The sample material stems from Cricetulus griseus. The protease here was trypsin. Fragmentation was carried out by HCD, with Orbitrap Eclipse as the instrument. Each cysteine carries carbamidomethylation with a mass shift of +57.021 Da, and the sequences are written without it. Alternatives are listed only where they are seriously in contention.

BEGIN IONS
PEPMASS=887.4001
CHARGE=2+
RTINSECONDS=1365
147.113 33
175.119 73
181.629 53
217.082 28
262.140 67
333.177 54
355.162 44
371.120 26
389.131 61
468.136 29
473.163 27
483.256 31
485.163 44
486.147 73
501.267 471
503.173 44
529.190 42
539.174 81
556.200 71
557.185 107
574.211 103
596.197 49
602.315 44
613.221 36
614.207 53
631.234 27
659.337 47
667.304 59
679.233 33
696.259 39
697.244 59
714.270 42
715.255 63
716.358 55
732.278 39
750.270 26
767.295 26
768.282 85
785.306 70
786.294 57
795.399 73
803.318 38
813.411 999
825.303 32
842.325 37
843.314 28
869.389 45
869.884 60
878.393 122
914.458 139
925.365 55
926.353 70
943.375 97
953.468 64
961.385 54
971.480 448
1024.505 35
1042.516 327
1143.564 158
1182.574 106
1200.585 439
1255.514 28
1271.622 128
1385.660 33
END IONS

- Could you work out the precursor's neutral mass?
  The calculation (m/z − 1.00728) × 2 returns 1772.786 Da.

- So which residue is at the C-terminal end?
  Lysine (K).

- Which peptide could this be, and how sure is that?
  TDGDNAGTAGTPGGTPAADK
How sure: near certain, 99%

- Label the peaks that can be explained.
  y1+ (147.113) | b2+ (217.082) | y2+ (262.140) | y3+ (333.177) | PAAD internal (355.162) | b4-H2O+ (371.120) | b4+ (389.131) | y5-H2O+ (483.256) | b5-H2O+ (485.163) | b5-NH3+ (486.147) | y5+ (501.267) | b5+ (503.173) | b6-H2O+ (556.200) | b6-NH3+ (557.185) | b6+ (574.211) | y6+ (602.315) | b7-H2O+ (613.221) | b7-NH3+ (614.207) | b7+ (631.234) | y7+ (659.337) | b8-H2O+ (714.270) | b8-NH3+ (715.255) | y8+ (716.358) | b8+ (732.278) | b9-H2O+ (785.306) | b9-NH3+ (786.294) | y9-H2O+ (795.399) | b9+ (803.318) | y9+ (813.411) | b10-H2O+ (842.325) | b10-NH3+ (843.314) | prec-H2O++ (878.393) | y10+ (914.458) | b11-H2O+ (943.375) | y11-H2O+ (953.468) | b11+ (961.385) | y11+ (971.480) | y12-H2O+ (1024.505) | y12+ (1042.516) | y13+ (1143.564) | y14-H2O+ (1182.574) | y14+ (1200.585) | b15-H2O+ (1255.514) | y15+ (1271.622) | y16+ (1385.660)

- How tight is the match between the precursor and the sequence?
  By calculation the m/z is 887.3979, which means an error of +2.4 ppm.

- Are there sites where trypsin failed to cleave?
  It has none.

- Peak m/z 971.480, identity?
  The m/z 971.480 peak is y11+, meaning the last 11 residues (GTPGGTPAADK), charge 1+.